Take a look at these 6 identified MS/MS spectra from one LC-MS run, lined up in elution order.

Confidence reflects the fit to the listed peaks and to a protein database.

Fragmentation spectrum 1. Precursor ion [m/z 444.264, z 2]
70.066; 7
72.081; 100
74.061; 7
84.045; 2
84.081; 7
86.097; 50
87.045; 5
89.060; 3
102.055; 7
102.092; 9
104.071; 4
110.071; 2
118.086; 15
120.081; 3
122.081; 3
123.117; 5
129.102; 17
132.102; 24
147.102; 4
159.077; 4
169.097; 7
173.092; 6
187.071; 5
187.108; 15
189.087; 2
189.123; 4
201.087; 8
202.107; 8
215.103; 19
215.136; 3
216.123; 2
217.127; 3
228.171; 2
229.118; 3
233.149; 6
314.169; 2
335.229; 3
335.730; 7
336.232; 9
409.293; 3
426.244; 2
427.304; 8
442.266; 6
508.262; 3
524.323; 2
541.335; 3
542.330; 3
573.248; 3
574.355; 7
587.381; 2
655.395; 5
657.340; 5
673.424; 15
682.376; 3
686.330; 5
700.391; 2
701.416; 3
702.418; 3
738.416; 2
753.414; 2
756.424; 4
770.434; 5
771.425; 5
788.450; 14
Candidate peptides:
  VDVVNKTL (0.95)
Calculated mass: 886.5124 Da; Protein match: Carotenoid-cleaving dioxygenase, mitochondrial (BCO2, Q9BYV7); Organism: Homo sapiens
Peak assignments:
70.066; 7 <?>
72.081; 100 <Imm-V>
74.061; 7 <Imm-T>
84.045; 2 <?>
84.081; 7 <Imm-K-NH3>
86.097; 50 <Imm-L/I>
87.045; 5 <?>
89.060; 3 <?>
102.055; 7 <?>
102.092; 9 <?>
104.071; 4 <?>
110.071; 2 <?>
118.086; 15 <?>
120.081; 3 <?>
122.081; 3 <?>
123.117; 5 <?>
129.102; 17 <?>
132.102; 24 <y(1)>
147.102; 4 <?>
159.077; 4 <?>
169.097; 7 <?>
173.092; 6 <?>
187.071; 5 <?>
187.108; 15 <a(2)>
189.087; 2 <?>
189.123; 4 <?>
201.087; 8 <?>
202.107; 8 <?>
215.103; 19 <b(2)>
215.136; 3 <y(2)-H2O>
216.123; 2 <?>
217.127; 3 <?>
228.171; 2 <?>
229.118; 3 <?>
233.149; 6 <y(2)>
314.169; 2 <b(3)>
335.229; 3 <?>
335.730; 7 <?>
336.232; 9 <?>
409.293; 3 <?>
426.244; 2 <?>
427.304; 8 <?>
442.266; 6 <?>
508.262; 3 <?>
524.323; 2 <?>
541.335; 3 <?>
542.330; 3 <?>
573.248; 3 <?>
574.355; 7 <y(5)>
587.381; 2 <?>
655.395; 5 <?>
657.340; 5 <?>
673.424; 15 <y(6)>
682.376; 3 <?>
686.330; 5 <?>
700.391; 2 <?>
701.416; 3 <?>
702.418; 3 <?>
738.416; 2 <b(7)-H2O>
753.414; 2 <?>
756.424; 4 <b(7)>
770.434; 5 <y(7)-H2O>
771.425; 5 <y(7)-NH3>
788.450; 14 <y(7)>

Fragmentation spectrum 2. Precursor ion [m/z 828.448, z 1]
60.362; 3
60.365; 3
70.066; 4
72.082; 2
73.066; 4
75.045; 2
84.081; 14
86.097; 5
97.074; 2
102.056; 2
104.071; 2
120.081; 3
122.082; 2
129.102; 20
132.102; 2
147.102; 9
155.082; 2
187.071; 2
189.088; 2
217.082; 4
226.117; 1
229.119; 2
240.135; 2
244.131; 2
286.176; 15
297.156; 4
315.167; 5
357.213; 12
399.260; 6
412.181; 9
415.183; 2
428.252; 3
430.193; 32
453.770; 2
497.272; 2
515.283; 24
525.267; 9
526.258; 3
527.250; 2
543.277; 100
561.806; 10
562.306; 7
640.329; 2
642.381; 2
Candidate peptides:
  GEKDIPGL (0.99)
Calculated mass: 827.4389 Da; Protein match: Small ribosomal subunit protein eS6 (RPS6, P62753); Organism: Homo sapiens
Peak assignments:
60.362; 3 <?>
60.365; 3 <?>
70.066; 4 <Imm-P>
72.082; 2 <?>
73.066; 4 <?>
75.045; 2 <?>
84.081; 14 <Imm-K-NH3>
86.097; 5 <Imm-L/I>
97.074; 2 <?>
102.056; 2 <Imm-E>
104.071; 2 <?>
120.081; 3 <?>
122.082; 2 <?>
129.102; 20 <?>
132.102; 2 <y(1)>
147.102; 9 <?>
155.082; 2 <int(PG)>
187.071; 2 <b(2)>
189.088; 2 <?>
217.082; 4 <?>
226.117; 1 <?>
229.119; 2 <int(DI)>
240.135; 2 <?>
244.131; 2 <int(KD)>
286.176; 15 <y(3)>
297.156; 4 <?>
315.167; 5 <b(3)>
357.213; 12 <int(KDI)>
399.260; 6 <y(4)>
412.181; 9 <b(4)-H2O>
415.183; 2 <?>
428.252; 3 <?>
430.193; 32 <b(4)>
453.770; 2 <?>
497.272; 2 <?>
515.283; 24 <a(5)>
525.267; 9 <b(5)-H2O>
526.258; 3 <?>
527.250; 2 <?>
543.277; 100 <b(5)>
561.806; 10 <?>
562.306; 7 <?>
640.329; 2 <b(6)>
642.381; 2 <y(6)>

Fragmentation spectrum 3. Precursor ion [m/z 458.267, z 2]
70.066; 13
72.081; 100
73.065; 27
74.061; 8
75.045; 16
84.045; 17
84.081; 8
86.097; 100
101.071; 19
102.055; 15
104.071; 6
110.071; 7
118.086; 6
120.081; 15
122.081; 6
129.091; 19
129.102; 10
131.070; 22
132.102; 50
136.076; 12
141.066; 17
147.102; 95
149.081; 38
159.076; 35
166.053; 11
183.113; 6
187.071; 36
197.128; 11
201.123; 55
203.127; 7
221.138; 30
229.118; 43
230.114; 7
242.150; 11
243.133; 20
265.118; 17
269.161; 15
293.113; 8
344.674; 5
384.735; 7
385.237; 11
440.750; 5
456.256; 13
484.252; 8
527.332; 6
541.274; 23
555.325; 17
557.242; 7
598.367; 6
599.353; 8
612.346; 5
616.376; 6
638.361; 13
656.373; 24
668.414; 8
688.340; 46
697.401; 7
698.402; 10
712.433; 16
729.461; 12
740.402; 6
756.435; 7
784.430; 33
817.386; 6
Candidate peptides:
  GELRVTQI (0.99)
Calculated mass: 914.5185 Da; Protein match: BolA-like protein 3 (BOLA3, Q53S33); Organism: Homo sapiens
Peak assignments:
70.066; 13 <?>
72.081; 100 <Imm-V>
73.065; 27 <?>
74.061; 8 <Imm-T>
75.045; 16 <?>
84.045; 17 <Imm-E-H2O>
84.081; 8 <?>
86.097; 100 <Imm-L/I>
101.071; 19 <Imm-Q>
102.055; 15 <Imm-E>
104.071; 6 <?>
110.071; 7 <?>
118.086; 6 <?>
120.081; 15 <?>
122.081; 6 <?>
129.091; 19 <?>
129.102; 10 <?>
131.070; 22 <?>
132.102; 50 <y(1)>
136.076; 12 <?>
141.066; 17 <?>
147.102; 95 <?>
149.081; 38 <?>
159.076; 35 <a(2)>
166.053; 11 <?>
183.113; 6 <int(VT-H2O)>
187.071; 36 <b(2)>
197.128; 11 <?>
201.123; 55 <int(VT)>
203.127; 7 <?>
221.138; 30 <?>
229.118; 43 <?>
230.114; 7 <int(TQ)>
242.150; 11 <y(2)-H2O>
243.133; 20 <y(2)-NH3>
265.118; 17 <?>
269.161; 15 <b(5)-H2O^2>
293.113; 8 <?>
344.674; 5 <?>
384.735; 7 <?>
385.237; 11 <?>
440.750; 5 <?>
456.256; 13 <b(4)>
484.252; 8 <?>
527.332; 6 <a(5)>
541.274; 23 <?>
555.325; 17 <b(5)>
557.242; 7 <?>
598.367; 6 <y(5)-H2O>
599.353; 8 <y(5)-NH3>
612.346; 5 <?>
616.376; 6 <y(5)>
638.361; 13 <b(6)-H2O>
656.373; 24 <b(6)>
668.414; 8 <?>
688.340; 46 <?>
697.401; 7 <?>
698.402; 10 <?>
712.433; 16 <y(6)-NH3>
729.461; 12 <y(6)>
740.402; 6 <?>
756.435; 7 <a(7)>
784.430; 33 <b(7)>
817.386; 6 <?>

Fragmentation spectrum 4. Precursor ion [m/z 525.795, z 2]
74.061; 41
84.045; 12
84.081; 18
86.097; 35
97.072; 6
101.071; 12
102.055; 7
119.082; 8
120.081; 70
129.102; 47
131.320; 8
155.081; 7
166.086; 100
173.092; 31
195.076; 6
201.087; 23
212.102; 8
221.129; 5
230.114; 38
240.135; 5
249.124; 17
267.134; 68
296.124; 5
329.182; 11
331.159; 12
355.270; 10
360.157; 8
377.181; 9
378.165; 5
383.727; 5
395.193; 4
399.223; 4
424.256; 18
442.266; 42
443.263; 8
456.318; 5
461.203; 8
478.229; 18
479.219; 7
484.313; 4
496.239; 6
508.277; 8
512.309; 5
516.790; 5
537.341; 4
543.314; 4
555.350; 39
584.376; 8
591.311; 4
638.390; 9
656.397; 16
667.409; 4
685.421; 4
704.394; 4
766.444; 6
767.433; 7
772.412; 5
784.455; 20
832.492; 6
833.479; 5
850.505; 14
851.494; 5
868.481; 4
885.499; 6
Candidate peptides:
  AEKLITQTF (0.99)
Calculated mass: 1049.5757 Da; Protein match: Nuclear migration protein nudC (NUDC, Q9Y266); Organism: Homo sapiens
Peak assignments:
74.061; 41 <Imm-T>
84.045; 12 <Imm-E-H2O>
84.081; 18 <Imm-K-NH3>
86.097; 35 <Imm-L/I>
97.072; 6 <?>
101.071; 12 <Imm-Q>
102.055; 7 <Imm-E>
119.082; 8 <?>
120.081; 70 <Imm-F>
129.102; 47 <?>
131.320; 8 <?>
155.081; 7 <?>
166.086; 100 <y(1)>
173.092; 31 <a(2)>
195.076; 6 <?>
201.087; 23 <b(2)>
212.102; 8 <int(TQ-H2O)>
221.129; 5 <?>
230.114; 38 <int(TQ)>
240.135; 5 <?>
249.124; 17 <y(2)-H2O>
267.134; 68 <y(2)>
296.124; 5 <?>
329.182; 11 <b(3)>
331.159; 12 <int(TQT)>
355.270; 10 <int(KLI)>
360.157; 8 <?>
377.181; 9 <y(3)-H2O>
378.165; 5 <y(3)-NH3>
383.727; 5 <b(7)-H2O^2>
395.193; 4 <y(3)>
399.223; 4 <?>
424.256; 18 <b(4)-H2O>
442.266; 42 <b(4)>
443.263; 8 <?>
456.318; 5 <int(KLIT)>
461.203; 8 <?>
478.229; 18 <y(4)-H2O>
479.219; 7 <y(4)-NH3>
484.313; 4 <int(EKLI)>
496.239; 6 <y(4)>
508.277; 8 <?>
512.309; 5 <?>
516.790; 5 <parent-H2O^2>
537.341; 4 <b(5)-H2O>
543.314; 4 <?>
555.350; 39 <b(5)>
584.376; 8 <?>
591.311; 4 <y(5)-H2O>
638.390; 9 <b(6)-H2O>
656.397; 16 <b(6)>
667.409; 4 <?>
685.421; 4 <?>
704.394; 4 <y(6)-H2O>
766.444; 6 <b(7)-H2O>
767.433; 7 <b(7)-NH3>
772.412; 5 <?>
784.455; 20 <b(7)>
832.492; 6 <y(7)-H2O>
833.479; 5 <y(7)-NH3>
850.505; 14 <y(7)>
851.494; 5 <?>
868.481; 4 <b(8)-NH3>
885.499; 6 <b(8)>

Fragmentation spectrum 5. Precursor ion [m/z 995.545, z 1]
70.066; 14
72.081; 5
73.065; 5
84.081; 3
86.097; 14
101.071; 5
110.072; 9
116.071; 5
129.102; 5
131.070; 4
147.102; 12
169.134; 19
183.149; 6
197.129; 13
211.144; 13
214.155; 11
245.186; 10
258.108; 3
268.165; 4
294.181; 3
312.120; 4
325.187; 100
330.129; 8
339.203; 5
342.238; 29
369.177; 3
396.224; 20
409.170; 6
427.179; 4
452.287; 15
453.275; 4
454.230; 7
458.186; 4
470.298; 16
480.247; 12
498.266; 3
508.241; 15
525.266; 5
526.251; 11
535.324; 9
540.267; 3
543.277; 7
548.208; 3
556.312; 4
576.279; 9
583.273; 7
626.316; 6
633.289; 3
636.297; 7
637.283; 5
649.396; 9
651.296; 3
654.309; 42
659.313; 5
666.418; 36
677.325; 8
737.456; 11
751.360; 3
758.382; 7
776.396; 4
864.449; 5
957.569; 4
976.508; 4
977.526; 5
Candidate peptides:
  EEAPVQPIL (0.99)
Calculated mass: 994.5335 Da; Protein match: Histone-lysine N-methyltransferase NSD3 (NSD3, Q9BZ95); Organism: Homo sapiens
Peak assignments:
70.066; 14 <Imm-P>
72.081; 5 <Imm-V>
73.065; 5 <?>
84.081; 3 <?>
86.097; 14 <Imm-L/I>
101.071; 5 <Imm-Q>
110.072; 9 <?>
116.071; 5 <?>
129.102; 5 <?>
131.070; 4 <?>
147.102; 12 <?>
169.134; 19 <int(PV-CO)>
183.149; 6 <int(PI-CO)>
197.129; 13 <int(PV)>
211.144; 13 <int(PI)>
214.155; 11 <?>
245.186; 10 <y(2)>
258.108; 3 <?>
268.165; 4 <int(APV)>
294.181; 3 <?>
312.120; 4 <?>
325.187; 100 <int(PVQ)>
330.129; 8 <b(3)>
339.203; 5 <int(QPI)>
342.238; 29 <y(3)>
369.177; 3 <?>
396.224; 20 <int(APVQ)>
409.170; 6 <b(4)-H2O>
427.179; 4 <b(4)>
452.287; 15 <y(4)-H2O>
453.275; 4 <y(4)-NH3>
454.230; 7 <?>
458.186; 4 <?>
470.298; 16 <y(4)>
480.247; 12 <?>
498.266; 3 <?>
508.241; 15 <b(5)-H2O>
525.266; 5 <?>
526.251; 11 <b(5)>
535.324; 9 <int(PVQPI)>
540.267; 3 <?>
543.277; 7 <?>
548.208; 3 <?>
556.312; 4 <?>
576.279; 9 <?>
583.273; 7 <?>
626.316; 6 <a(6)>
633.289; 3 <?>
636.297; 7 <b(6)-H2O>
637.283; 5 <b(6)-NH3>
649.396; 9 <y(6)-NH3>
651.296; 3 <?>
654.309; 42 <b(6)>
659.313; 5 <?>
666.418; 36 <y(6)>
677.325; 8 <?>
737.456; 11 <y(7)>
751.360; 3 <b(7)>
758.382; 7 <?>
776.396; 4 <?>
864.449; 5 <b(8)>
957.569; 4 <?>
976.508; 4 <?>
977.526; 5 <parent-H2O>

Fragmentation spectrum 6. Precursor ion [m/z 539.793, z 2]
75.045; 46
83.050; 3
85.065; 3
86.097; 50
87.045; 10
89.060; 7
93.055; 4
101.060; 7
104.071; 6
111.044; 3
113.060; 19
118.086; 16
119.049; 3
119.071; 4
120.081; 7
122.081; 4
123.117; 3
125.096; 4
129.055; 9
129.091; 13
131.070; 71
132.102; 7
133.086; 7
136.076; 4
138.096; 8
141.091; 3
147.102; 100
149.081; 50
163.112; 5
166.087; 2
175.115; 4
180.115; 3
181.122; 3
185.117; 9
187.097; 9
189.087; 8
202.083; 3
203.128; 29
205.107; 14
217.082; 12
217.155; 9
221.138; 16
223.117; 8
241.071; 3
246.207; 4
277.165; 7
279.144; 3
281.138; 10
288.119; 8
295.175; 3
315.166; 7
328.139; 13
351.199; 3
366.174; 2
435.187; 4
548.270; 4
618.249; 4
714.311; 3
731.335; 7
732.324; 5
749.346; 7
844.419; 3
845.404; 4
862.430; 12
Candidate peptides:
  SEAFLSNLVV (0.99)
Calculated mass: 1077.5706 Da; Protein match: 26S proteasome non-ATPase regulatory subunit 12 (PSMD12, O00232); Organism: Homo sapiens
Peak assignments:
75.045; 46 <?>
83.050; 3 <?>
85.065; 3 <?>
86.097; 50 <Imm-L/I>
87.045; 10 <?>
89.060; 7 <?>
93.055; 4 <?>
101.060; 7 <?>
104.071; 6 <?>
111.044; 3 <?>
113.060; 19 <?>
118.086; 16 <y(1)>
119.049; 3 <?>
119.071; 4 <?>
120.081; 7 <Imm-F>
122.081; 4 <?>
123.117; 3 <?>
125.096; 4 <?>
129.055; 9 <?>
129.091; 13 <?>
131.070; 71 <?>
132.102; 7 <?>
133.086; 7 <?>
136.076; 4 <?>
138.096; 8 <?>
141.091; 3 <?>
147.102; 100 <?>
149.081; 50 <?>
163.112; 5 <?>
166.087; 2 <?>
175.115; 4 <?>
180.115; 3 <?>
181.122; 3 <?>
185.117; 9 <?>
187.097; 9 <?>
189.087; 8 <a(2)>
202.083; 3 <?>
203.128; 29 <?>
205.107; 14 <?>
217.082; 12 <b(2)>
217.155; 9 <y(2)>
221.138; 16 <?>
223.117; 8 <?>
241.071; 3 <?>
246.207; 4 <?>
277.165; 7 <?>
279.144; 3 <?>
281.138; 10 <?>
288.119; 8 <b(3)>
295.175; 3 <?>
315.166; 7 <int(LSN)>
328.139; 13 <?>
351.199; 3 <?>
366.174; 2 <?>
435.187; 4 <b(4)>
548.270; 4 <b(5)>
618.249; 4 <?>
714.311; 3 <?>
731.335; 7 <b(7)-H2O>
732.324; 5 <b(7)-NH3>
749.346; 7 <b(7)>
844.419; 3 <b(8)-H2O>
845.404; 4 <b(8)-NH3>
862.430; 12 <b(8)>

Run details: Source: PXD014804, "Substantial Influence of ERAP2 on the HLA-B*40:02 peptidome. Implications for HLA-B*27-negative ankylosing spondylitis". Sampled organism(s): Homo sapiens. Conditions of this sample: strain: HMy2.C1R transfected with HLA-B*40:02; material: B lymphoblastoid cells; extract: HLA class I-bound peptides (W6/32 immunoaffinity, acid elution). The workflow contained no protease digestion step. Note that the data were acquired on Q Exactive with HCD fragmentation.